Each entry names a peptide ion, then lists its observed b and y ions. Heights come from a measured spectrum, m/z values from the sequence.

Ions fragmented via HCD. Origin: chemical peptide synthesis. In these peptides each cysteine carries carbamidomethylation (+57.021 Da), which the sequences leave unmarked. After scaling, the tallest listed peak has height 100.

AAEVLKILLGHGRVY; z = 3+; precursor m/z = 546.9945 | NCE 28
143.081	59	b2
182.081	4	y1
272.124	48	b3
316.169	37	y5 2+
344.680	34	y6 2+
371.193	21	b4
401.222	17	y7 2+
419.773	3	b8 2+
437.251	1	y3
457.764	8	y8 2+
484.277	10	b5
494.272	29	y4
504.826	1	b10 2+
514.306	19	y9 2+
573.356	10	b11 2+
578.353	56	y10 2+
612.372	3	b6
631.331	16	y5
634.896	87	y11 2+
679.917	1	b13 2+
684.430	65	y12 2+
688.353	38	y6
725.456	12	b7
729.451	1	b14 2+
748.951	100	y13 2+
784.470	16	y14 2+
801.437	12	y7
838.540	12	b8
914.521	7	y8
951.624	3	b9
1008.645	5	b10
1027.605	5	y9

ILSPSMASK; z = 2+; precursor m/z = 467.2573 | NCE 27
147.113	5	y1
227.175	63	b2
234.145	3	y2
305.182	4	y3
310.657	11	y6 2+
314.207	20	b3
354.173	6	y7 2+
436.222	5	y4
523.254	5	y5
620.307	72	y6
707.339	100	y7
820.423	26	y8

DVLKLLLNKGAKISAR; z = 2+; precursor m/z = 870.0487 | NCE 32
175.119	38	y1
215.103	51	b2
246.156	6	y2
328.187	35	b3
333.188	20	y3
446.272	12	y4
456.282	20	b4
529.327	5	y10 2+
569.366	67	b5
574.367	9	y5
585.870	6	y11 2+
642.411	17	y12 2+
645.404	9	y6
682.450	39	b6
702.426	68	y7
706.459	51	y13 2+
763.001	43	y14 2+
795.534	14	b7
812.535	17	y15 2+
830.521	35	y8
944.564	80	y9
1037.672	5	b9
1057.648	94	y10
1170.732	100	y11
1283.816	62	y12
1411.911	12	y13

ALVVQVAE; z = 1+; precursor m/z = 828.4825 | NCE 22
185.128	2	b2
284.197	14	b3
318.166	2	y3
383.265	20	b4
446.225	21	y4
511.324	44	b5
545.293	13	y5
610.392	100	b6
644.361	4	y6
681.429	43	b7

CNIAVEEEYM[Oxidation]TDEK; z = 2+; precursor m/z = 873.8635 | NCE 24
275.081	68	b2
276.155	6	y2
388.165	79	b3
391.182	4	y3
459.202	54	b4
492.230	7	y4
558.270	31	b5
639.265	11	y5
687.313	7	b6
736.827	6	y12 2+
802.329	16	y6
816.356	3	b7
931.371	19	y7
945.398	4	b8
1060.414	29	y8
1108.462	2	b9
1189.457	100	y9
1255.497	3	b10
1288.525	61	y10
1359.562	75	y11
1472.646	18	y12
1600.614	4	b13

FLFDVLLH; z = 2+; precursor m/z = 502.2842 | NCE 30
156.077	56	y1
261.160	49	b2
269.161	37	y2
372.208	5	y6 2+
382.245	12	y3
481.313	16	y4
523.255	3	b4
596.340	25	y5
743.409	100	y6
856.493	15	y7

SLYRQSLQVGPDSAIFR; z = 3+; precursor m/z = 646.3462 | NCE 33
175.119	10	y1
201.123	13	b2
322.187	8	y2
368.193	4	b6 2+
403.214	30	y7 2+
424.735	4	b7 2+
431.725	10	y8 2+
435.271	10	y3
488.764	6	b8 2+
506.309	12	y4
520.288	6	b4
538.298	3	b9 2+
593.341	55	y5
648.346	9	b5
708.367	32	y6
709.375	8	y13 2+
735.378	21	b6
787.426	6	y14 2+
805.420	72	y7
848.462	46	b7
862.442	100	y8
868.958	15	y15 2+
961.510	43	y9
976.521	61	b8
1075.589	14	b9
1089.569	7	y10
1132.611	13	b10

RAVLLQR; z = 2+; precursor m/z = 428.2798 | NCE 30
175.119	100	y1
440.298	60	b4
553.382	80	b5
628.414	60	y5
681.441	60	b6
699.451	80	y6

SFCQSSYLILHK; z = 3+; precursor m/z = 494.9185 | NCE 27
147.113	6	y1
235.108	20	b2
255.674	2	y4 2+
284.172	17	y2
312.216	6	y5 2+
393.747	4	y6 2+
395.138	5	b3
397.256	20	y3
437.263	3	y7 2+
480.779	7	y8 2+
510.340	26	y4
523.197	2	b4
544.809	8	y9 2+
610.229	2	b5
623.424	22	y5
624.824	100	y10 2+
698.358	7	y11 2+
786.487	12	y6
873.519	11	y7
960.551	27	y8
1088.610	2	y9

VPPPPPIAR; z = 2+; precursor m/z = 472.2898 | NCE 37
175.119	8	y1
197.128	20	b2
228.650	3	y4 2+
246.156	1	y2
277.176	22	y5 2+
294.181	1	b3
325.703	33	y6 2+
374.229	31	y7 2+
422.756	8	y8 2+
456.293	14	y4
553.346	36	y5
650.398	57	y6
747.451	100	y7
844.504	3	y8